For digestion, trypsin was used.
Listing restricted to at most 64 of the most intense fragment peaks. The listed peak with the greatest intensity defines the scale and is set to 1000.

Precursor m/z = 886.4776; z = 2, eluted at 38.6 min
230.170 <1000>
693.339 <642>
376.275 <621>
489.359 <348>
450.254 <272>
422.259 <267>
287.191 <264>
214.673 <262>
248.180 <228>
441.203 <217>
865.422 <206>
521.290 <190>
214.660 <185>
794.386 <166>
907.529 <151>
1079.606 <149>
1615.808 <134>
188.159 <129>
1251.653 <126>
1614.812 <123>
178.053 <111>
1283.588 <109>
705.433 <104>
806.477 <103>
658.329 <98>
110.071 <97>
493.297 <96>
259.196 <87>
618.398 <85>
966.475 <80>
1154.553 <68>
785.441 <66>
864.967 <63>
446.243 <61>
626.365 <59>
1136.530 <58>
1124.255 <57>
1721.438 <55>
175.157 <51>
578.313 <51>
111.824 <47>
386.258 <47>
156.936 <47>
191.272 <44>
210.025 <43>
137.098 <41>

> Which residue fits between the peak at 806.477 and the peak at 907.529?
The residue mass of threonine (T) is 101.048, which matches the gap of 101.052.

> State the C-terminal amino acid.
K, lysine.

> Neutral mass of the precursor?
1770.941 Da, obtained as 2 × (m/z − 1.00728).

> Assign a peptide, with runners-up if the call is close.
(tmt)-GYAGDTATTSEIK(tmt) [99%]

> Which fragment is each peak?
y1 +K(tmt) = 376.275, y2 +I = 489.359, y3 +E = 618.398, y4 +S = 705.433, y5 +T = 806.477, y6 +T = 907.529, y8 +TA = 1079.606, y10 +GD = 1251.653, b1 +(tmt)-G = 287.191, b2 +Y = 450.254, b3 +A = 521.290, b4 +G = 578.313, b5 +D = 693.339, b6 +T = 794.386, b7 +A = 865.422, b8 +T = 966.475, b10 +TS = 1154.553, b11 +E = 1283.588, b10-H2O = 1136.530, a1 = 259.196, a2 = 422.259, a3 = 493.297, intact tag = 230.170